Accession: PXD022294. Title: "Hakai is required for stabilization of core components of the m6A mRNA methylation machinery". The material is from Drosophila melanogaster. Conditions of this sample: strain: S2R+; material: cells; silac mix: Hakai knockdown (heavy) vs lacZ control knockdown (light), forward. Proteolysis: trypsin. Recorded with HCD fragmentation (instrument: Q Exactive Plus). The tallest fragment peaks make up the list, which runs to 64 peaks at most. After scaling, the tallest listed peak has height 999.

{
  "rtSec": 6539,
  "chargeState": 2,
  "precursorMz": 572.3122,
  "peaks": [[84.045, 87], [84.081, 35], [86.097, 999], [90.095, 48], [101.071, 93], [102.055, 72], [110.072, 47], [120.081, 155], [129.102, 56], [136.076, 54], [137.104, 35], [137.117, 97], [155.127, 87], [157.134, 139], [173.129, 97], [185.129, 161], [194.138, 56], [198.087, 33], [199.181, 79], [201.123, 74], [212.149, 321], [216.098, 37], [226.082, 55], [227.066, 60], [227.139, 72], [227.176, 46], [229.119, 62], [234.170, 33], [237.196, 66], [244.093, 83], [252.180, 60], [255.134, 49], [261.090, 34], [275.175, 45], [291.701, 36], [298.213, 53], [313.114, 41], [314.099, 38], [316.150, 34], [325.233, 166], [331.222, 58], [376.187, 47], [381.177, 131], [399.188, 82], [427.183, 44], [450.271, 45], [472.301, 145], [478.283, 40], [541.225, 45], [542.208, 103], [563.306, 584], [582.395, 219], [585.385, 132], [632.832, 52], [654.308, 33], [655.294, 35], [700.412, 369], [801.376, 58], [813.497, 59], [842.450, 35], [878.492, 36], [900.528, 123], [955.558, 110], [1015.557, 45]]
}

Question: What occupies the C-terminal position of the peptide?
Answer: Lysine (K)

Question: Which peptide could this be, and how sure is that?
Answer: QDSIDLFLGK(+8)
Match confidence: confident, 99%

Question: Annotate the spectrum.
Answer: 155.13 [y1] | 212.15 [y2] | 325.23 [y3] | 472.30 [y4] | 585.39 [y5] | 700.41 [y6] | 813.50 [y7] | 900.53 [y8] | 1015.56 [y9] | 244.09 [b2] | 137.12 [y1-H2O] | 194.14 [y2-H2O] | 226.08 [b2-H2O] | 227.07 [b2-NH3] | 313.11 [b3-H2O] | 314.10 [b3-NH3] | 427.18 [b4-NH3] | 541.23 [b5-H2O] | 542.21 [b5-NH3] | 654.31 [b6-H2O] | 655.29 [b6-NH3] | 801.38 [b7-H2O] | 101.07 [a1] | 216.10 [a2] | 563.31 [precursor-H2O(2+)] | 173.13 [int. SI-CO] | 201.12 [int. SI] | 229.12 [int. ID] | 316.15 [int. DSI] | 376.19 [int. DLF] | 84.05 [immonium Q-NH3] | 86.10 [immonium L/I] | 120.08 [immonium F]

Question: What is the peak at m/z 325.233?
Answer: m/z 325.233 corresponds to y3, i.e. the last 3 residues (LGK), charge 1+.